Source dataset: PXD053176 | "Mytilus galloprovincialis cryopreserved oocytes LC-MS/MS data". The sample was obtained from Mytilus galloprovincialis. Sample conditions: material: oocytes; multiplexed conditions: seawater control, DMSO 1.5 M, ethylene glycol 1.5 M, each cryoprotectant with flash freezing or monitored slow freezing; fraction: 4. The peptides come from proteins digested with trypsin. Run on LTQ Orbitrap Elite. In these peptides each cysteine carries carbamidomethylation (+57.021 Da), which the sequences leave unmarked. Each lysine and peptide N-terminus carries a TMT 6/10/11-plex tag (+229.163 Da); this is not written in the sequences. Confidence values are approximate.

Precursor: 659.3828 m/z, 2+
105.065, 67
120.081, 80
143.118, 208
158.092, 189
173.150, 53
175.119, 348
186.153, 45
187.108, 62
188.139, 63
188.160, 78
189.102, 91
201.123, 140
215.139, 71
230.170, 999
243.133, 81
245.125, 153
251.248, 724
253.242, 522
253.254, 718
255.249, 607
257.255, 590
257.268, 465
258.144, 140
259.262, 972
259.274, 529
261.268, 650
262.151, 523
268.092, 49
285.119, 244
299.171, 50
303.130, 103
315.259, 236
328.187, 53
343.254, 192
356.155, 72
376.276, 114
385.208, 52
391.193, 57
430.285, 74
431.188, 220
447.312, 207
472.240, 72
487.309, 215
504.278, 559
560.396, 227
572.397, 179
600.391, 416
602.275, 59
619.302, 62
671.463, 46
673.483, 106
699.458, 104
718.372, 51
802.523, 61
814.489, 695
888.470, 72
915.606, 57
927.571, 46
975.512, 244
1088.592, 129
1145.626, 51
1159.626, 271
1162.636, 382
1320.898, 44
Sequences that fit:
1) LSGLVDLESR (99%)
Mass error: +0.6 ppm
Backbone bonds with an ion: 9 of 9
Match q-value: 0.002
Protein match: Vitellogenin domain-containing protein (MGAL_10B060088, A0A8B6F476)
Precursor neutral mass: 1316.751 Da
Residues the ladder does not order: none
Fragment matches: 175.119 is y1; 262.151 is y2; 391.193 is y3; 504.278 is y4; 619.302 is y5; 718.372 is y6; 888.470 is y8; 975.512 is y9; 343.254 is b1; 430.285 is b2; 487.309 is b3; 600.391 is b4; 699.458 is b5; 814.489 is b6; 927.571 is b7; 158.092 is y1-NH3; 245.125 is y2-NH3; 602.275 is y5-NH3; 315.259 is a1; 572.397 is a4; 671.463 is a5; 258.144 is int SGL; 328.187 is int LVD; 385.208 is int GLVD; 230.170 is whole tag